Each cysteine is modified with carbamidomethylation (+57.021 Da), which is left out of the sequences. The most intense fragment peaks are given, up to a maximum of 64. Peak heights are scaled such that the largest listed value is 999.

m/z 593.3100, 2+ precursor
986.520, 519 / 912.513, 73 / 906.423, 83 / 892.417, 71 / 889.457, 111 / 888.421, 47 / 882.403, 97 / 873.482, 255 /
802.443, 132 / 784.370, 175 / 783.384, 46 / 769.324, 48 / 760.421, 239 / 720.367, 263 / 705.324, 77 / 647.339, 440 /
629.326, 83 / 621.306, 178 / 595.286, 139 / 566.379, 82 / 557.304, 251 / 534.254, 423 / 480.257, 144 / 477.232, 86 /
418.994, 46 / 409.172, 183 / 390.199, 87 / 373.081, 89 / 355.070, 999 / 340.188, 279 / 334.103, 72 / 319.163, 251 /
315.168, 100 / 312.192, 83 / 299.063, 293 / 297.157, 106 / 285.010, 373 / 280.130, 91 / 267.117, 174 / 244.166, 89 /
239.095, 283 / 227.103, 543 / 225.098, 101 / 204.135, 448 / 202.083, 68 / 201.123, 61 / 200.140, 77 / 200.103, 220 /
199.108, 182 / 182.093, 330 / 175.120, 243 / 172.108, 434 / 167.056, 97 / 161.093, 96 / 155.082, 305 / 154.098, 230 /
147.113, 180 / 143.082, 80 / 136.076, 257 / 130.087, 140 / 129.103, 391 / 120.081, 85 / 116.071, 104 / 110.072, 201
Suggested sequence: QAPEILGSAN[Deamidated]GK
Estimated confidence: 99%
Calculated mass: 1184.6037 Da; Matched intensity: 41%; Protein: Histone-lysine N-methyltransferase NSD2 (NSD2, O96028); Position in protein: 23-34; Species: Homo sapiens; Residues whose order the peaks leave open: Q1-A2
Matched peaks:
986.520, 519 [y10] / 912.513, 73 [?] / 906.423, 83 [?] / 892.417, 71 [?] / 889.457, 111 [y9] / 888.421, 47 [?] / 882.403, 97 [?] / 873.482, 255 [?] /
802.443, 132 [?] / 784.370, 175 [?] / 783.384, 46 [?] / 769.324, 48 [?] / 760.421, 239 [y8] / 720.367, 263 [?] / 705.324, 77 [?] / 647.339, 440 [y7] /
629.326, 83 [y7-18] / 621.306, 178 [?] / 595.286, 139 [?] / 566.379, 82 [?] / 557.304, 251 [?] / 534.254, 423 [y6] / 480.257, 144 [?] / 477.232, 86 [y5] /
418.994, 46 [?] / 409.172, 183 [b4-17] / 390.199, 87 [y4] / 373.081, 89 [?] / 355.070, 999 [?] / 340.188, 279 [int(PEI)] / 334.103, 72 [?] / 319.163, 251 [y3] /
315.168, 100 [y7-18^2] / 312.192, 83 [?] / 299.063, 293 [?] / 297.157, 106 [b3] / 285.010, 373 [?] / 280.130, 91 [b3-17] / 267.117, 174 [?] / 244.166, 89 [?] /
239.095, 283 [?] / 227.103, 543 [?] / 225.098, 101 [?] / 204.135, 448 [y2] / 202.083, 68 [?] / 201.123, 61 [?] / 200.140, 77 [?] / 200.103, 220 [b2] /
199.108, 182 [?] / 182.093, 330 [b2-18] / 175.120, 243 [?] / 172.108, 434 [a2] / 167.056, 97 [?] / 161.093, 96 [?] / 155.082, 305 [?] / 154.098, 230 [?] /
147.113, 180 [y1] / 143.082, 80 [?] / 136.076, 257 [?] / 130.087, 140 [y1-17] / 129.103, 391 [y1-18] / 120.081, 85 [?] / 116.071, 104 [?] / 110.072, 201 [?]

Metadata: Source species: Homo sapiens. Conditions of this sample: strain: HEK293T; material: cells; method: Q Exactive, data-dependent MS/MS. The protein sample was treated with trypsin for digestion. Tandem mass spectra were obtained by HCD.